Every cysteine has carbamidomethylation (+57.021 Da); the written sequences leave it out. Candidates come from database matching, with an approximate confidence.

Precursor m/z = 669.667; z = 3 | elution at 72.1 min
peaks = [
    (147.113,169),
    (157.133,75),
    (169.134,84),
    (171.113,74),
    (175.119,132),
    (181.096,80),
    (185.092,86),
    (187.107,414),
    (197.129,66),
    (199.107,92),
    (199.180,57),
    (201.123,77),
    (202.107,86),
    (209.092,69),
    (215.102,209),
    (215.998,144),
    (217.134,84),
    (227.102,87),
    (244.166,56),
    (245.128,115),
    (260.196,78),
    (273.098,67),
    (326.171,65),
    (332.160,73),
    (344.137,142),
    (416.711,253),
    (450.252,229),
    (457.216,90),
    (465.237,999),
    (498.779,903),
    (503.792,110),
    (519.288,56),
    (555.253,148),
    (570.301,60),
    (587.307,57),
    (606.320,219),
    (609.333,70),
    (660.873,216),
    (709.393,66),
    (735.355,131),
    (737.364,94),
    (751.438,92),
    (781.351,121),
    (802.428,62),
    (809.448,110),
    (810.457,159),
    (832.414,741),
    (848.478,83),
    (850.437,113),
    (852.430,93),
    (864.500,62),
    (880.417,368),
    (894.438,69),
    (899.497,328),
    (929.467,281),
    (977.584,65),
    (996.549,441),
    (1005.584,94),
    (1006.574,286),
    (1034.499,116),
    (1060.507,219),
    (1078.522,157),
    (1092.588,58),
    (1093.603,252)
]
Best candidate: [+42.0106]-LFDHPEVPTPPESASVSR
Confidence in the match: likely
Precursor neutral mass: 2005.979 Da
Labelled peaks: 175.119: y1+; 519.288: y5+; 606.320: y6+; 735.355: y7+; 832.414: y8+; 416.711: y8++; 929.467: y9+; 465.237: y9++; 555.253: b4+; 781.351: b6+; 880.417: b7+; 1078.522: b9+; 1060.507: b9-H2O+; 326.171: int(PEV)

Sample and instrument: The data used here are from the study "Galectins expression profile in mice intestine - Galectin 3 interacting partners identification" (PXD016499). Sample source (organism): Mus musculus. Recorded for this sample: strain: C57BL/6; material: jejunum enterocytes. Digestion protease: trypsin. Fragmentation: HCD.